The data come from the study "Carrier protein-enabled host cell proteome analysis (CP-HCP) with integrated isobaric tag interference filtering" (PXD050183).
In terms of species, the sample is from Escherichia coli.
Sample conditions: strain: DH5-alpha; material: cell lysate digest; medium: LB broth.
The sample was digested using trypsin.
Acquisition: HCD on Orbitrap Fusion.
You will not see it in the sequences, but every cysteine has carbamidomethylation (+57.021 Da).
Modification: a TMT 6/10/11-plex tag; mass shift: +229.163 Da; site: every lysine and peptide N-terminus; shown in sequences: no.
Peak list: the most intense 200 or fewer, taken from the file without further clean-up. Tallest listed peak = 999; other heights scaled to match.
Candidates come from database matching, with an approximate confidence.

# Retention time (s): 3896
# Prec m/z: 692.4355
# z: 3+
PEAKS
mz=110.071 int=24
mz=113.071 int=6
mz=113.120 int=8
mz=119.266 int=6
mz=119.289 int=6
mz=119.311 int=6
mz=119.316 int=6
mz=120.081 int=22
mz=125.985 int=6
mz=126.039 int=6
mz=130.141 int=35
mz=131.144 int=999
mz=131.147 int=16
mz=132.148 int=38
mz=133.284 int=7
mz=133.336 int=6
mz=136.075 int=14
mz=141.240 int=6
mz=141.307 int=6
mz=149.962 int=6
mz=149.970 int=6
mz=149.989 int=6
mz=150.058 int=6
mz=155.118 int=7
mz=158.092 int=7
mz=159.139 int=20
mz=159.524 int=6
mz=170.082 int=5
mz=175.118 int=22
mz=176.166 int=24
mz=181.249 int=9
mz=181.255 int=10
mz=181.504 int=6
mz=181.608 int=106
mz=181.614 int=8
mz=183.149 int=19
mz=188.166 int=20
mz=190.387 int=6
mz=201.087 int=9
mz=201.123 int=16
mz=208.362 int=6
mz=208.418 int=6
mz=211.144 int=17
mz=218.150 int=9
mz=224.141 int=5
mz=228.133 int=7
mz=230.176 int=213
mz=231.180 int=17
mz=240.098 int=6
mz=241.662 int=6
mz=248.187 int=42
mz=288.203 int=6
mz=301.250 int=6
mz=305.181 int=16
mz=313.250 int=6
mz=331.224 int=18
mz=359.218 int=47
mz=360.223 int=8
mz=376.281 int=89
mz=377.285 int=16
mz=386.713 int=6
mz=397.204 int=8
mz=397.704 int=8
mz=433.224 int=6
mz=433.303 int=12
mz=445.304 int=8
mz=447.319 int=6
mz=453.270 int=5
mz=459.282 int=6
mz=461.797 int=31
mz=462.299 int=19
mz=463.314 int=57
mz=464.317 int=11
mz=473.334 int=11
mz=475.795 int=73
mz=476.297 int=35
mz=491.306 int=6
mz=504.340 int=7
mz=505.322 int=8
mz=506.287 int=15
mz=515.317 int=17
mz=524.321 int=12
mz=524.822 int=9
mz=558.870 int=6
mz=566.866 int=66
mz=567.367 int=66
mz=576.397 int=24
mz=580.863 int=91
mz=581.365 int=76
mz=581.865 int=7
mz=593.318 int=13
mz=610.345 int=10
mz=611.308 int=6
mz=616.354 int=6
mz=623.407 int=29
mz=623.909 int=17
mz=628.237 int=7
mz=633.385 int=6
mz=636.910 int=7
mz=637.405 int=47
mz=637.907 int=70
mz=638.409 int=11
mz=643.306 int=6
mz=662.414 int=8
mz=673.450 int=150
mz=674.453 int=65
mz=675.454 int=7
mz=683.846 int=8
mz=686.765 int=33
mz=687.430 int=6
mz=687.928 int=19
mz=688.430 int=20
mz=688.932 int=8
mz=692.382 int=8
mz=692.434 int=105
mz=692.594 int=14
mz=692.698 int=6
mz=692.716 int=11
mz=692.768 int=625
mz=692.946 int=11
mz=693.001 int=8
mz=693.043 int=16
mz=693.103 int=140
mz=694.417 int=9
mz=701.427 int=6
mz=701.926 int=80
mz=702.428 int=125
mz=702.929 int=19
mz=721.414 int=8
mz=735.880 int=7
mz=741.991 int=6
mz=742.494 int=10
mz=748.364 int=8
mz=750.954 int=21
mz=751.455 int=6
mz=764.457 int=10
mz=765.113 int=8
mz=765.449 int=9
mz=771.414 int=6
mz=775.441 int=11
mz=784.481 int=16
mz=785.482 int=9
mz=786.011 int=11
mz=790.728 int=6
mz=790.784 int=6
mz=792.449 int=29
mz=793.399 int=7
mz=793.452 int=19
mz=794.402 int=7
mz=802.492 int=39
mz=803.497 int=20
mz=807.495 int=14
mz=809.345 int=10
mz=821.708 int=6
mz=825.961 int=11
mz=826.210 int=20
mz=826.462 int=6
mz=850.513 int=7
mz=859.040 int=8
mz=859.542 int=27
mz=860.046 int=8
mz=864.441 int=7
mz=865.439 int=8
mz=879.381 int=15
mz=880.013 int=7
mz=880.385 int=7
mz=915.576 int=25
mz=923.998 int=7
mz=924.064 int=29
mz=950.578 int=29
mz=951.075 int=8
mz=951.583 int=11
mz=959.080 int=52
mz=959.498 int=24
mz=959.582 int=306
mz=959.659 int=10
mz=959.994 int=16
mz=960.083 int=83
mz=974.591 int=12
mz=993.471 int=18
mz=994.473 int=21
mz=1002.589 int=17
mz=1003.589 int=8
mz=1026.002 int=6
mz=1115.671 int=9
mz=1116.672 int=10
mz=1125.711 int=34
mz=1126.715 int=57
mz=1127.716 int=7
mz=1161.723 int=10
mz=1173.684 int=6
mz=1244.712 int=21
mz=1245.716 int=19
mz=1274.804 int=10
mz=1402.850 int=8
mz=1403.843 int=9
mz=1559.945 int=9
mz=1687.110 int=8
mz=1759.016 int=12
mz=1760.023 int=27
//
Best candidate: EFSKPIIEPLSK
Probability correct: 0.99
Modifications: only the fixed ones; Calculated mass: 2074.2647 Da; Mass error: +9.6 ppm; Bond coverage: 11 of 11; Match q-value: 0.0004; From protein: Ubiquinone/menaquinone biosynthesis C-methyltransferase UbiE (ubiE, P0A888); Residues: 170-181; Taxon: Escherichia coli; Termini: one end was not made by the enzyme; Order not fixed by the main ion series: none
Marked peaks: Imm-F (120.08), tag reporter (130.14), tag reporter (131.14), tag reporter (131.15), tag reporter isotope (132.15), a1 (331.22), b1 (359.22), b1 isotope (360.22), y1 (376.28), y1 isotope (377.29), y2-18 (445.30), y2 (463.31), y2 isotope (464.32), b4^2 (475.80), b4^2 isotope (476.30), b2 (506.29), b5-18^2 (515.32), b5^2 (524.32), b5^2 isotope (524.82), y3 (576.40), b6^2 (580.86), b6^2 isotope (581.37), b6^2 2nd isotope (581.87), b3 (593.32), b7^2 (637.41), b7^2 isotope (637.91), b7^2 2nd isotope (638.41), y4 (673.45), y4 isotope (674.45), y4 2nd isotope (675.45), p-17^3 (686.77), p^3 (692.43), b8^2 (701.93), b8^2 isotope (702.43), b8^2 2nd isotope (702.93), y9^2 (741.99), y9^2 isotope (742.49), y5-18 (784.48), y5-18 isotope (785.48), y5 (802.49), y5 isotope (803.50), b11^2 (850.51), y11^2 (859.04), y6 (915.58), b4 (950.58), b4 isotope (951.58), y8 (1125.71), b8 (1402.85), b8 isotope (1403.84)